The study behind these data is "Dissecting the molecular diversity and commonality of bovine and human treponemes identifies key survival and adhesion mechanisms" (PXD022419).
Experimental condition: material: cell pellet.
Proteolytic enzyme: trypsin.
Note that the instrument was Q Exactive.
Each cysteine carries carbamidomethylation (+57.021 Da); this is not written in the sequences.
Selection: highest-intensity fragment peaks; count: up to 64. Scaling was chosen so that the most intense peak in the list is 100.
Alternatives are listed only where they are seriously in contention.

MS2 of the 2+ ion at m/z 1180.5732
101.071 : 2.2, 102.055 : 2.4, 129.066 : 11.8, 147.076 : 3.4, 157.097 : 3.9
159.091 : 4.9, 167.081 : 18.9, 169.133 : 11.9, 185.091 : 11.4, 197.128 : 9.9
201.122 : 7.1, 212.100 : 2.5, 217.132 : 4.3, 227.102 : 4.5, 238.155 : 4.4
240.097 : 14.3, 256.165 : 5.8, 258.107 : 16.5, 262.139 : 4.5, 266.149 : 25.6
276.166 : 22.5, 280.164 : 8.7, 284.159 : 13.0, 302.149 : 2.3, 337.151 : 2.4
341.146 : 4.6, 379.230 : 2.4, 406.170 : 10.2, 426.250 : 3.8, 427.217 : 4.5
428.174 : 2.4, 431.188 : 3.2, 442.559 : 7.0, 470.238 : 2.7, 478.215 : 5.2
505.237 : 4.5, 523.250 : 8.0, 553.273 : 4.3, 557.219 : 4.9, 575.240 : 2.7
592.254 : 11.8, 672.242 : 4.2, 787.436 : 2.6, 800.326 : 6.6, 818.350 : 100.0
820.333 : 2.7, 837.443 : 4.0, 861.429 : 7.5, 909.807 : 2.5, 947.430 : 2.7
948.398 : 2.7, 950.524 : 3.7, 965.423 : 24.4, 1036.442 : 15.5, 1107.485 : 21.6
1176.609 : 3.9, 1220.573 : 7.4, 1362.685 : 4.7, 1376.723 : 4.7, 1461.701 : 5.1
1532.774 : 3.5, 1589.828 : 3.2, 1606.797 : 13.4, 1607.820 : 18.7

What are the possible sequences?
EQPSVWTAGALLAAFPENSEDK, firm

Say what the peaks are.
101.071: imm. Q | 102.055: a1 | 129.066: internal AG | 157.097: internal PS-28 | 159.091: imm. W | 167.081: internal PS-18 | 185.091: internal PS | 227.102: internal PE | 240.097: b2-18 | 256.165: internal LAA | 258.107: b2 | 262.139: y2 | 266.149: internal PSV-18 | 284.159: internal PSV | 337.151: b3-18 | 341.146: internal PEN | 428.174: internal PENS | 470.238: internal PSVW | 478.215: y4 | 523.250: b5-18 | 557.219: internal PENSE | 575.240: y5-17 | 592.254: y5 | 672.242: internal PENSED | 800.326: y7-18 | 818.350: y7 | 948.398: y8-17 | 965.423: y8 | 1036.442: y9 | 1107.485: y10 | 1220.573: y11 | 1461.701: y14 | 1532.774: y15

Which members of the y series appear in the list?
y2, y4, y5, y7, y8, y9, y10, y11, y14 and y15.